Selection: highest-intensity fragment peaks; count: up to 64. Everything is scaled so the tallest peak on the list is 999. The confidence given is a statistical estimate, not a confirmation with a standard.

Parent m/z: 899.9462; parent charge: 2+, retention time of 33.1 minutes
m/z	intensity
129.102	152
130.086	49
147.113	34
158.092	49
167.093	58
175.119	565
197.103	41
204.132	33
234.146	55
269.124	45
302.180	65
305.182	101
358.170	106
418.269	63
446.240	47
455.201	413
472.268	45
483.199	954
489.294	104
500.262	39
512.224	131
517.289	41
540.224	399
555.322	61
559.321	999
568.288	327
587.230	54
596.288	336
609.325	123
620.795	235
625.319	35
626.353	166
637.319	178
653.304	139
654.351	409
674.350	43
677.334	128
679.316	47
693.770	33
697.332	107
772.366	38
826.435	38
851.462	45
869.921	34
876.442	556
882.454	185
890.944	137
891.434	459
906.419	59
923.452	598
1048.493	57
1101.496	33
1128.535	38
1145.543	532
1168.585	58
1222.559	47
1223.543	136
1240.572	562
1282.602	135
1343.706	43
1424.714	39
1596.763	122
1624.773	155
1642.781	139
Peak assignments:
m/z 175.119: y1
m/z 446.240: y4
m/z 559.321: y5
m/z 674.350: y6
m/z 876.442: y8
m/z 1048.493: y10
m/z 1145.543: y11
m/z 1282.602: y12
m/z 1642.781: y16
m/z 517.289: b5
m/z 654.351: b6
m/z 923.452: b9
m/z 1240.572: b12
m/z 620.795: b12++
m/z 677.334: b13++
m/z 1424.714: b14
m/z 1624.773: b16
m/z 158.092: y1-NH3
m/z 358.170: y3-NH3
m/z 1128.535: y11-NH3
m/z 197.103: b2-NH3
m/z 500.262: b5-NH3
m/z 637.319: b6-NH3
m/z 906.419: b9-NH3
m/z 1222.559: b12-H2O
m/z 1223.543: b12-NH3
m/z 489.294: a5
m/z 626.353: a6
m/z 890.944: parent-H2O++
m/z 891.434: parent-NH3++
m/z 587.230: int(PGDTTD)
Call: RGGFVHPGDTTDLAAER, probability 0.99
Modified residues: none
Formula: C76H119N25O26
Theoretical neutral mass: 1797.8758 Da
Backbone bonds with an ion: 10 of 16
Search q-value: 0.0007

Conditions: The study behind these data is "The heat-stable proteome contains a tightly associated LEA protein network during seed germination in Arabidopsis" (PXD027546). Sample source (organism): Arabidopsis thaliana. Sample details: strain: Col-0; genotype: wild type; extract: heat-stable protein fraction. Proteolysis was carried out with trypsin. Acquisition details: instrument Q Exactive HF, fragmentation HCD.